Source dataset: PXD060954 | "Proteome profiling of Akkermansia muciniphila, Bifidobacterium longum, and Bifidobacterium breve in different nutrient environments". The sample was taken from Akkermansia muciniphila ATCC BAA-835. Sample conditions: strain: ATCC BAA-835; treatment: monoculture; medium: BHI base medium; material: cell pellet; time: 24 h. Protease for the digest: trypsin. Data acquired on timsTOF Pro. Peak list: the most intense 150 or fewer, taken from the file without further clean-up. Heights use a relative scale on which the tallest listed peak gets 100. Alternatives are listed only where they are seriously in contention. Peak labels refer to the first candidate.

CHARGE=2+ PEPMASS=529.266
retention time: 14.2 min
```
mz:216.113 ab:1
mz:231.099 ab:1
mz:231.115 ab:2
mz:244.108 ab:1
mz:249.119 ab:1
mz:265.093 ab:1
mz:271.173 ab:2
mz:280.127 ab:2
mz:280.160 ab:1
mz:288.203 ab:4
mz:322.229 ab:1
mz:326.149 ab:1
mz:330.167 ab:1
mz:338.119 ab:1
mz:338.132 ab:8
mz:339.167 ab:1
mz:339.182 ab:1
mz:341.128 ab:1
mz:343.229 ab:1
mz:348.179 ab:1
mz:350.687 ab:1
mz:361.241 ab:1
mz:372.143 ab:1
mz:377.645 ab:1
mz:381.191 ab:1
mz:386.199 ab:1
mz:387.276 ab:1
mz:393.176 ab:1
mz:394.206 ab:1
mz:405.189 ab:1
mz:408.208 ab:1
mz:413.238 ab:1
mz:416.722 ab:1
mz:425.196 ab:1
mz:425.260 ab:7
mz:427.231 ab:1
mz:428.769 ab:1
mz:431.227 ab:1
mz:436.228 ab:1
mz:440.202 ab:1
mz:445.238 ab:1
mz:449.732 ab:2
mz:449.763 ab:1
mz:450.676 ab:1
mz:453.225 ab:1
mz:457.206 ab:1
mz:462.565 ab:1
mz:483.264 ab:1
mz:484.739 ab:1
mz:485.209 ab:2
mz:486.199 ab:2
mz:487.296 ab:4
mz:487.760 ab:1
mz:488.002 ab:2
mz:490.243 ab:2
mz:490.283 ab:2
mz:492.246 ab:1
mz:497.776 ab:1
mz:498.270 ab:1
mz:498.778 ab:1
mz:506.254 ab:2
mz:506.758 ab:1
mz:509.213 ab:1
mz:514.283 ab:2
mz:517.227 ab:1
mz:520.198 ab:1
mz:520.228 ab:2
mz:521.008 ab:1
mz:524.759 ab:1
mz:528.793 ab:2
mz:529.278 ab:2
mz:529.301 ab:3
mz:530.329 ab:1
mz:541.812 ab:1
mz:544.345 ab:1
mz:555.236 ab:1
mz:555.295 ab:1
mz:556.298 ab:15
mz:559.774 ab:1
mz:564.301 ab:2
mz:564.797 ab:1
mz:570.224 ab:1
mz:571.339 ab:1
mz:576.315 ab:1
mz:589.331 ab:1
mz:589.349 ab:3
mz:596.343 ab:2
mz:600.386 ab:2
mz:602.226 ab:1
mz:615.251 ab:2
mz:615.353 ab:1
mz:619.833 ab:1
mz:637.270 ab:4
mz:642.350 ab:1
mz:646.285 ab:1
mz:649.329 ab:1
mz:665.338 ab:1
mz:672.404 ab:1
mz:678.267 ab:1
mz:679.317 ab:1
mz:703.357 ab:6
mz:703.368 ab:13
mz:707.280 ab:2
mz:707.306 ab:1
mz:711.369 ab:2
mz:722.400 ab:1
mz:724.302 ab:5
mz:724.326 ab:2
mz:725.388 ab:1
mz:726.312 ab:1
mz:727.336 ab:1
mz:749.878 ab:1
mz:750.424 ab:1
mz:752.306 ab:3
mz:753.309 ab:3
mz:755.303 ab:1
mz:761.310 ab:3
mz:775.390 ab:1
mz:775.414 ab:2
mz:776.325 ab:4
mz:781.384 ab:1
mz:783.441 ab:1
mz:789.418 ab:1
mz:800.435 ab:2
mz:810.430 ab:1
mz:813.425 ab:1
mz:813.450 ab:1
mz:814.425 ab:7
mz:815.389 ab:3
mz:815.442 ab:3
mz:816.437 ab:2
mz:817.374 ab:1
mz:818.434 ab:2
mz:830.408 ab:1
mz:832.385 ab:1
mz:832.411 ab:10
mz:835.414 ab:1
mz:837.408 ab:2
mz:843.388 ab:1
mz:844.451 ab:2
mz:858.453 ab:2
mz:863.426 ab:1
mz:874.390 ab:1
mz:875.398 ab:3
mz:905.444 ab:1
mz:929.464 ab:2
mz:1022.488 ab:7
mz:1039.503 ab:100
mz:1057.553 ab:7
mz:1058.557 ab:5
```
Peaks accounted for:
mz,ion
288.20,y2 +LR
425.26,y3 +H
556.30,y4 +M
703.37,y5 +F
832.41,y6 +E
929.46,y7 +P
271.17,y2-17
815.39,y6-17
338.13,b3-17
Matches: {"QPEFMHLR": "99%"}
Formula: C47H72N14O12S | Monoisotopic mass: 1056.5175 Da | Matched intensity: 16% | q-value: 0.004 | Observed mass: 1056.517 Da | Peptide ends: one end was not made by the enzyme | Residues whose order the peaks leave open: L7-R8